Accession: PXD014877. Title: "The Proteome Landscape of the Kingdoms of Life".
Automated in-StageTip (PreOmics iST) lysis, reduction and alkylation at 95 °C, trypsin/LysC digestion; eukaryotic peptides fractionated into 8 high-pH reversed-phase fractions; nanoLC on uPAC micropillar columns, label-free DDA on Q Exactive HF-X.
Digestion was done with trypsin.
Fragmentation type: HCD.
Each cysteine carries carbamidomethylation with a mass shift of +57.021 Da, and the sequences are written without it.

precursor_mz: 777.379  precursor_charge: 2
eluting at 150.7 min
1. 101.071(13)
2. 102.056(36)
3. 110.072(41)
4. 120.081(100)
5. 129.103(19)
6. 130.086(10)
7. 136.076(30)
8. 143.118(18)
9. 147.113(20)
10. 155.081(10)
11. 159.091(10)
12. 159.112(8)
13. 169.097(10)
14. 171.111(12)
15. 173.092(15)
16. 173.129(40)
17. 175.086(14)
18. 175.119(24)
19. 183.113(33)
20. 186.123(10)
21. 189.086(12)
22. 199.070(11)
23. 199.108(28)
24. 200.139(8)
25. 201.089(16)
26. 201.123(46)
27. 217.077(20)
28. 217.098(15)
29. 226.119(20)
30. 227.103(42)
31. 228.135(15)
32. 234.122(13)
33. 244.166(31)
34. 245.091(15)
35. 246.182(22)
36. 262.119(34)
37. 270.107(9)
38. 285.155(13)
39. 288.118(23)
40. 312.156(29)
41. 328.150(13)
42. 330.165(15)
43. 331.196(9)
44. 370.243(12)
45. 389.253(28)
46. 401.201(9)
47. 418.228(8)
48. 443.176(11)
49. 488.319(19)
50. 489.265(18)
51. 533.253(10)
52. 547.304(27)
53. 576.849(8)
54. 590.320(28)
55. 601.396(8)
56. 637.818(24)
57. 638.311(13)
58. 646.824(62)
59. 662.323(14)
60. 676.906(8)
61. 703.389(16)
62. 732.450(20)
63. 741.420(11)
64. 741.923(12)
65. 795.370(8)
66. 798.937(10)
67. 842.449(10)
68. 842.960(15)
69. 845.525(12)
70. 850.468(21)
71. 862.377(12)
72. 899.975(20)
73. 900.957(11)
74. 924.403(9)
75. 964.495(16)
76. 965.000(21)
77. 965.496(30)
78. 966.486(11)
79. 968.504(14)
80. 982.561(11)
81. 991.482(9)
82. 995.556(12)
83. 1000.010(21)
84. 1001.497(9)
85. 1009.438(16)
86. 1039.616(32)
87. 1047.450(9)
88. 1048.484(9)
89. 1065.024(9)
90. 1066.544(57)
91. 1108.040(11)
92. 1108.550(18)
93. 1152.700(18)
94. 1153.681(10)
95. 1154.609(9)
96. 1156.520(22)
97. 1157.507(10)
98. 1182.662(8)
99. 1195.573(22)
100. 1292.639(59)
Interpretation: GIGGIFFDDVDSPSK (0.90)
PTMs: none; Molecular formula: C70H104N16O24; Theoretical neutral mass: 1552.7409 Da; Explained intensity: 16%; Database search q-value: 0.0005; Source protein: Oxygen-dependent coproporphyrinogen-III oxidase, mitochondrial (CPOX, A0A8V0XKY4); Location: 283-297; Stretches of unproven order: G1-I2, D8-V10, P13-S14
Fragment annotation: Imm-F (120.081) | y10 (1156.520) | y1 (147.113) | y1-H2O (129.103) | a2 (143.118) | y9 (1009.438) | b3 (228.135) | b4 (285.155) | b2 (171.111) | y8 (862.377) | y5 (533.253) | y1-NH3 (130.086) | y4-NH3 (401.201) | y3 (331.196) | a3 (200.139) | y4 (418.228)